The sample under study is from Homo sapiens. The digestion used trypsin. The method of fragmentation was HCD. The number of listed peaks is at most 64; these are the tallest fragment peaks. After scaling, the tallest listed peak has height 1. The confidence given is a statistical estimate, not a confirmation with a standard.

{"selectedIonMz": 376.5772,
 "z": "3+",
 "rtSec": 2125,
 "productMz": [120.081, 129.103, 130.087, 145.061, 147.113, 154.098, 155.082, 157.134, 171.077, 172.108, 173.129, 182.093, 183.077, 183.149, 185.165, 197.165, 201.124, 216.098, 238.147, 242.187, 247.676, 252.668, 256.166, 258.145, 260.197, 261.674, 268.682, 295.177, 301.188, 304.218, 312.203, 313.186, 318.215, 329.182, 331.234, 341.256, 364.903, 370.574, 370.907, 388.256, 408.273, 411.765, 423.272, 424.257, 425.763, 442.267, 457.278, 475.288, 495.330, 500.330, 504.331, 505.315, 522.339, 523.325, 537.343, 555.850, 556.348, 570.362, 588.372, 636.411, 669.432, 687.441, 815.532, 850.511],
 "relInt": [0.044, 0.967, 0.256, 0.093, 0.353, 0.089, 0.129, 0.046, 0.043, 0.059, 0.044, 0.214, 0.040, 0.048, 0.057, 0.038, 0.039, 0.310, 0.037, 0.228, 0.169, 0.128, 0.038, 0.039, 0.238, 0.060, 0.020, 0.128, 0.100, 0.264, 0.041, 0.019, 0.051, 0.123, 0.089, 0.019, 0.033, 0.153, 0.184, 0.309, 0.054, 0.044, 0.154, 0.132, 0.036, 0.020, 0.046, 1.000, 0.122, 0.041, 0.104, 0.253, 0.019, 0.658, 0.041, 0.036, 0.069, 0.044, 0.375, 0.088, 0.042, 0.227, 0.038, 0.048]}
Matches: {"QALKVLSGALK": "99%"}
Modifications: none | Mass error: +2.1 ppm | Backbone bonds with an ion: 9 of 10 | Source protein: Ethylmalonyl-CoA decarboxylase (ECHDC1, Q9NTX5) | Protein positions: 207-217 | Precursor neutral mass: 1126.710 Da
Labelled peaks: 147.113 y1, 260.197 y2, 331.234 y3, 388.256 y4, 475.288 y5, 238.147 y5^2+, 588.372 y6, 687.441 y7, 815.532 y8, 408.273 y8^2+, 500.330 y10^2+, 313.186 b3, 129.103 y1-18, 130.087 y1-17, 242.187 y2-18, 457.278 y5-18, 570.362 y6-18, 669.432 y7-18, 182.093 b2-18, 183.077 b2-17, 295.177 b3-18, 423.272 b4-18, 424.257 b4-17, 522.339 b5-18, 523.325 b5-17, 261.674 b5-18^2+, 636.411 b6-17, 318.215 b6-18^2+, 850.511 b9-18, 425.763 b9-18^2+, 172.108 a2, 370.574 precursor-18^3+, 145.061 internal-SG, 173.129 internal-LS-28, 201.124 internal-LS, 216.098 internal-SGA, 258.145 internal-LSG, 329.182 internal-LSGA, 341.256 internal-LKV, 370.907 precursor-18^3+ isotope